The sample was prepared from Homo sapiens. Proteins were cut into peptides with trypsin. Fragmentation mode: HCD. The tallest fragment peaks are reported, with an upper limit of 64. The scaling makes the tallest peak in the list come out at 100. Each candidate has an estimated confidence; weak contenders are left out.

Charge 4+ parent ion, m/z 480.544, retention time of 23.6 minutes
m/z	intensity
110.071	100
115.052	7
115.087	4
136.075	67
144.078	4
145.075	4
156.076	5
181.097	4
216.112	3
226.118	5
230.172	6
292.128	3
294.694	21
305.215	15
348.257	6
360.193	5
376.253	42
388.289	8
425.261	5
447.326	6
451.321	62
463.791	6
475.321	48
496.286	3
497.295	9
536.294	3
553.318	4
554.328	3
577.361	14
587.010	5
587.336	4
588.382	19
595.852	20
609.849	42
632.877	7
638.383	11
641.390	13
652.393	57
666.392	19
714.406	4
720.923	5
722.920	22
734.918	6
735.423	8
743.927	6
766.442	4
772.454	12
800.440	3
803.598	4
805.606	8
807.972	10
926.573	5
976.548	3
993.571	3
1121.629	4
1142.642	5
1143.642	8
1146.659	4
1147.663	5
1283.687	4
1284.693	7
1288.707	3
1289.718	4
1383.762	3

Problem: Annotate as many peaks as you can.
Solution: y1 451.321, y2 588.382, y2^2 294.694, y5 926.573, y5^2 463.791, y7^2 577.361, y8^2 641.390, y9^2 722.920, y10^2 772.454, b1 376.253, b2 475.321, b3 638.383, b4 766.442, b6 993.571, b6^2 497.295, b8^2 609.849, b9^2 666.392, b10^2 734.918, y8-NH3^2 632.877, y9-NH3^2 714.406, b6-NH3 976.548, a1 348.257, a2 447.326, int. PQ 226.118, int. YQ 292.128, imm H 110.071, imm Y 136.075, tag ion 305.215, b10^2+i 735.423

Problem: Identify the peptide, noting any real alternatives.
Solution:
1) (+304.21)-AVYQARPQLHK(+304.21) (99%)

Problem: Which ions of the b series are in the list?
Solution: b1, b2, b3, b4, b6, b8, b9 and b10.

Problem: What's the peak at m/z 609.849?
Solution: Ion: b8^2. m/z: 609.849. Corresponds to the first 8 residues (AVYQARPQ), charge 2+.